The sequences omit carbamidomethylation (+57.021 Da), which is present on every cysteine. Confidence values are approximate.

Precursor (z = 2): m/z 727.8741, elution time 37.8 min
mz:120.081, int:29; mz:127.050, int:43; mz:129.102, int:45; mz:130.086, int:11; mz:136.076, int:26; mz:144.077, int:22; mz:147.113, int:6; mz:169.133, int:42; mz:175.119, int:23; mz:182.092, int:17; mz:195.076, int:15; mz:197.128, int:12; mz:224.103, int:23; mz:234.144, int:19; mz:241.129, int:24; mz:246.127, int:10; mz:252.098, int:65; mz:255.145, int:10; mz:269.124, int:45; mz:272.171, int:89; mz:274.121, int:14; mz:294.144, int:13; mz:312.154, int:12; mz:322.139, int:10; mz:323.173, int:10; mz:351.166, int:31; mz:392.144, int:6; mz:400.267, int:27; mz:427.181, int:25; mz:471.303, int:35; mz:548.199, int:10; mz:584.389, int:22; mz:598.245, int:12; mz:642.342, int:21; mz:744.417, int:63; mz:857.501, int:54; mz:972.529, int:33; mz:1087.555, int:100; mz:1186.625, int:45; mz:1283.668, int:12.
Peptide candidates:
1. GNPVDDICIAKPR (confidence 0.99)
Modified residues: only the fixed ones; Formula: C61H103N19O20S; Mass error: -0.8 ppm; Matched intensity: 75%; Taxon: Mus musculus; Precursor neutral mass: 1453.734 Da; Specificity: one end was not made by the enzyme; Stretches of unproven order: G1-N2
Peaks accounted for: 144.077 [a2]; 169.133 [int. PV-CO]; 175.119 [y1]; 197.128 [int. PV]; 241.129 [a3]; 246.127 [int. IC-CO]; 252.098 [b3-NH3]; 255.145 [y2-NH3]; 269.124 [b3]; 272.171 [y2]; 274.121 [int. IC]; 312.154 [int. PVD]; 351.166 [b4-NH3]; 400.267 [y3]; 427.181 [int. PVDD]; 471.303 [y4]; 584.389 [y5]; 598.245 [b6]; 642.342 [y11++]; 744.417 [y6]; 857.501 [y7]; 972.529 [y8]; 1087.555 [y9]; 1186.625 [y10]; 1283.668 [y11]

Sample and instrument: Material from Mus musculus was analysed. Sample conditions: strain: CD1; material: plasma; extract: heparin-bound fraction; health: normal pancreas. Proteolysis was carried out with trypsin. Tandem mass spectra were obtained on Q Exactive.